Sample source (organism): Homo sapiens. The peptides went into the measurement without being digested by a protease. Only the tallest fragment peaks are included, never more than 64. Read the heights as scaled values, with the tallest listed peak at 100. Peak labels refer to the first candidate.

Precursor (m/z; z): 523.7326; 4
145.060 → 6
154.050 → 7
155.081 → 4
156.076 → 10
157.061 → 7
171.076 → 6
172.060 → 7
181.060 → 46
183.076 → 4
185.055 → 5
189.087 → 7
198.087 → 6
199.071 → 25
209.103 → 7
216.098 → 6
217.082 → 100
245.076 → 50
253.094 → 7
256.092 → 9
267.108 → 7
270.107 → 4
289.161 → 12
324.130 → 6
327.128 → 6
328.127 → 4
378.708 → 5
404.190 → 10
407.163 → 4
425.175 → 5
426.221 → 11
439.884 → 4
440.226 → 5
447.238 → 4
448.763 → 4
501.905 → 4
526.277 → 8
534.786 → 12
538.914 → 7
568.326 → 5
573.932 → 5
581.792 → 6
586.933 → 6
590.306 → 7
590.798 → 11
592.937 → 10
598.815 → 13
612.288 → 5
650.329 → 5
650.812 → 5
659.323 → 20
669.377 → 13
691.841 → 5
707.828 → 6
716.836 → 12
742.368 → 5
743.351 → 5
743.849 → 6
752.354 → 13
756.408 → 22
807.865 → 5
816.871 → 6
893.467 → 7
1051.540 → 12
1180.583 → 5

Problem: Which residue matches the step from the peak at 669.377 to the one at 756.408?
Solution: The interval measures 87.031 and matches serine (S), residue mass 87.032.

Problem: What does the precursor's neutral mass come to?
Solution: 2090.901 Da, where the mass equals 4 times (m/z − 1.00728).

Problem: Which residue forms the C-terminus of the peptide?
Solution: Alanine [A].

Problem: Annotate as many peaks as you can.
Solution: y5 (568.326), y6 (669.377), y7 (756.408), y7 2+ (378.708), y8 (893.467), y8 2+ (447.238), y10 (1051.540), y10 2+ (526.277), y11 (1180.583), y11 2+ (590.798), y12 2+ (659.323), y12 3+ (439.884), y13 2+ (716.836), y14 2+ (752.354), y14 3+ (501.905), y15 2+ (816.871), y16 3+ (573.932), y17 3+ (592.937), b2 (245.076), y2-H2O (209.103), y11-H2O 2+ (581.792), y12-NH3 2+ (650.812), y13-H2O 2+ (707.828), y14-H2O 2+ (743.351), y14-NH3 2+ (743.849), y15-H2O 2+ (807.865), a2 (217.082), int(GS) (145.060), int(ST-H2O) (171.076), int(ST) (189.087), int(AGS-H2O) (198.087), int(AGS) (216.098), int(DH) (253.094), int(HE) (267.108), int(ADH) (324.130), int(HEGT) (425.175)

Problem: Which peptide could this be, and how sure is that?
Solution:
1) DEAGSEADHEGTHSTKRGHA - confident